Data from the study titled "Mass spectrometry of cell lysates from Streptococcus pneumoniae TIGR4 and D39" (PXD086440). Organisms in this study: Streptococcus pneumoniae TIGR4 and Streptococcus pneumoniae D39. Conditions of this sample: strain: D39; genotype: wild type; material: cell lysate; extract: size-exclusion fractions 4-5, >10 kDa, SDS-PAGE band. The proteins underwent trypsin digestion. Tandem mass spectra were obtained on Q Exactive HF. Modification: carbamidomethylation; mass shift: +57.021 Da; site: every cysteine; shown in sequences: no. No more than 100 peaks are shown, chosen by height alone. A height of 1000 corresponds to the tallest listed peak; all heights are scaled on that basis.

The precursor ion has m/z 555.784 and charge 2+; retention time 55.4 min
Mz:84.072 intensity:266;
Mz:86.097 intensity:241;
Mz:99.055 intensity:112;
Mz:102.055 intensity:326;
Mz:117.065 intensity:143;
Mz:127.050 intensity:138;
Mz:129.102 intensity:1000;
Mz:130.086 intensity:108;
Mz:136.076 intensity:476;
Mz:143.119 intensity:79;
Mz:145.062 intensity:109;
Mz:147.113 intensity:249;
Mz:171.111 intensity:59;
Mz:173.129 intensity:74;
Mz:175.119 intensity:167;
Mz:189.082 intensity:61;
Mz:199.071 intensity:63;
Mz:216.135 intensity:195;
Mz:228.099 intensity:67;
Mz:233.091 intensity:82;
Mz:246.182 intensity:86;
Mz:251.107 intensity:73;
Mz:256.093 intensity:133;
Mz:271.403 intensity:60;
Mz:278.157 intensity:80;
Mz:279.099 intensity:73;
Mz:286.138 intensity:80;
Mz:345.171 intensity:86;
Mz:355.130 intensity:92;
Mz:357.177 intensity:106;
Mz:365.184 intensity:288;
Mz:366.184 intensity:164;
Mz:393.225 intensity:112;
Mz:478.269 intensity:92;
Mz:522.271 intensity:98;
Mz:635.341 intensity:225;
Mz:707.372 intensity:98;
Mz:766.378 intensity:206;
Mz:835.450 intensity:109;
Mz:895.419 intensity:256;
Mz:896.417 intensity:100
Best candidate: SKEMLEAFR [confident]
Modified residues: none; Formula: C48H79N13O15S; Share of listed intensity explained: 30%; Bond coverage: 6 of 8; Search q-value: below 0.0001; Taxon: Streptococcus pneumoniae; Residues whose order the peaks leave open: S1-K2, A7-F8
Peak labels: 102.055 = immonium E, 895.419 = y7+, 86.097 = immonium L/I, 635.341 = y5+, 766.378 = y6+, 216.135 = b2+, 175.119 = y1+, 393.225 = y3+, 896.417 = y7+ M+1, 522.271 = y4+, 345.171 = b3+